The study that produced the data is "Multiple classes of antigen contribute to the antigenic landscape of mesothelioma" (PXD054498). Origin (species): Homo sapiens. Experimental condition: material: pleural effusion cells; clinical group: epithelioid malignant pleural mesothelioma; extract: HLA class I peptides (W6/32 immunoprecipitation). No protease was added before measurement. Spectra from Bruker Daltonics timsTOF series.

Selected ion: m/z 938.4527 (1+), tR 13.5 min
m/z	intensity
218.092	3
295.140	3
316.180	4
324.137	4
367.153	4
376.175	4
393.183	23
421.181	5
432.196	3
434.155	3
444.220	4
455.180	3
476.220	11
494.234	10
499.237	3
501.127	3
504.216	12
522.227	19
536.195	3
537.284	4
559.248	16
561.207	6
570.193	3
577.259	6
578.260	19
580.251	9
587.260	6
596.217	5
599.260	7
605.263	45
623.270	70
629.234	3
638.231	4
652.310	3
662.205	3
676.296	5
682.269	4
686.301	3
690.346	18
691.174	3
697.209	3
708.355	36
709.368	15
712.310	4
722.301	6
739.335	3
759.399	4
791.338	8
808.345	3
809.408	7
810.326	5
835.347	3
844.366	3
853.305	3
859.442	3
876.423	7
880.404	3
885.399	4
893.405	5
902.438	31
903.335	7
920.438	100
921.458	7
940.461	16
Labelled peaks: {"y3+": 316.180, "y7+": 708.355, "y8+": 809.408, "b5+": 522.227, "b6+": 623.270, "y7-H2O+": 690.346, "b4-H2O+": 367.153, "b5-H2O+": 504.216, "b6-H2O+": 605.263, "a5+": 494.234, "precursor-H2O+": 920.438, "int. TPGH": 393.183, "int. PGHTPS": 577.259, "y7+ 13C": 709.368}
Proposed peptides:
- ETPGHTPSL, probability 0.99
PTMs: none; Calculated mass: 937.4505 Da; Error: -5.4 ppm; Bonds covered: 4 of 8; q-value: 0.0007; Protein match: Splicing factor 3B subunit 1 (SF3B1, O75533); Precursor neutral mass: 937.445 Da; Stretches of unproven order: P3-H5, P7-L9